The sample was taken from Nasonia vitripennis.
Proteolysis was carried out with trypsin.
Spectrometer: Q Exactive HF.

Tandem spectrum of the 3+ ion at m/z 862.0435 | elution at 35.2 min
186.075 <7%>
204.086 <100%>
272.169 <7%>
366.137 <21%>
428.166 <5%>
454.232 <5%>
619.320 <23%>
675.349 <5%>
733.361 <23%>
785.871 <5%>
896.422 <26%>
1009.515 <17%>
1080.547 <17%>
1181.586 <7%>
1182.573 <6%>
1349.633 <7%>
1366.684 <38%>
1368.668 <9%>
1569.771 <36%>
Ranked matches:
#1 N[Glycan:HexNAc2Hex5]ATALYNPM[Oxidation]TVR selected as M+1 90%
Theoretical neutral mass: 2582.0940 Da; Explained intensity: 88%; Cleavages seen: 6 of 11; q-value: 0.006; Taxon: Nasonia vitripennis; Observed mass: 2583.109 Da (M+1 peak)
Explained peaks: ox HexNAc-H2O (186.08), ox HexNAc (204.09), ox HexHexNAc (366.14), b5-NH3+ (454.23), y5+ (619.32), y6+ (733.36), y7+ (896.42), y8+ (1009.52), y9+ (1080.55), y10+ (1181.59), Y0+ (1366.68), Y1+ (1569.77)